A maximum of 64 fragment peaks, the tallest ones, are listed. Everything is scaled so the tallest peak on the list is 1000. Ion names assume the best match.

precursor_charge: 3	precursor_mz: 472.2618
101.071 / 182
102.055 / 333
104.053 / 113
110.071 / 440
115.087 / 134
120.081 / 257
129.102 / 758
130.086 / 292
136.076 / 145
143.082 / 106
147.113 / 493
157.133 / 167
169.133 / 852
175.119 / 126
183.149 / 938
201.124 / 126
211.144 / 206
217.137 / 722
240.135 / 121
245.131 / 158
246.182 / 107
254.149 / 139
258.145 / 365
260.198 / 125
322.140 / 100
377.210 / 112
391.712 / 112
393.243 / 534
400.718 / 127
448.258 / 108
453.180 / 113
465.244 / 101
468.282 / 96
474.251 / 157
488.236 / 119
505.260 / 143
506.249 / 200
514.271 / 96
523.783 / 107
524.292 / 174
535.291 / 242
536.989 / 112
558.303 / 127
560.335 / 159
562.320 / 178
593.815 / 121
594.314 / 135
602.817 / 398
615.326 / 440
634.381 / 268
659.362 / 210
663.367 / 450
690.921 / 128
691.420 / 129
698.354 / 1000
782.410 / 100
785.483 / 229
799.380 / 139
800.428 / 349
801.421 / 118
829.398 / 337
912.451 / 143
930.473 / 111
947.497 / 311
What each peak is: y1 (147.11); y5 (562.32); y6 (663.37); y7 (800.43); y7(2+) (400.72); y8 (947.50); y8(2+) (474.25); y9(2+) (523.78); y11(2+) (602.82); y12(2+) (659.36); b2 (211.14); b5 (468.28); y1-H2O (129.10); y1-NH3 (130.09); y2-NH3 (258.15); y7-H2O (782.41); y7-H2O(2+) (391.71); y8-NH3 (930.47); y8-H2O(2+) (465.24); y11-H2O(2+) (593.82); b10-H2O(2+) (505.26); a2 (183.15); immonium Q (101.07); immonium H (110.07); immonium F (120.08); y11-H2O(2+) 13C (594.31)
Best hit: PLSAVFHTSSLQK
Posterior probability: 0.99
Molecular formula: C64H103N17O19
Precursor mass error: +1.4 ppm
Matched intensity: 45%
Bond coverage: 8 of 12
From protein: Aminoglycoside phosphotransferase (Amuc_2100, B2UPN1)
Position in protein: 2-14
Species: Akkermansia muciniphila
Observed mass: 1413.764 Da
Residues the ladder does not order: S3-A4, S9-Q12

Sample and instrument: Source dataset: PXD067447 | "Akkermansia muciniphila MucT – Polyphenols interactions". Species of origin: Akkermansia muciniphila ATCC BAA-835. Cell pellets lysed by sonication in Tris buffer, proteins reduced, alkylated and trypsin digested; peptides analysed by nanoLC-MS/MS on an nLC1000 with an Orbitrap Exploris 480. The protease used was trypsin. Mass spectrometer: Orbitrap Exploris 480. Fragmentation method: HCD.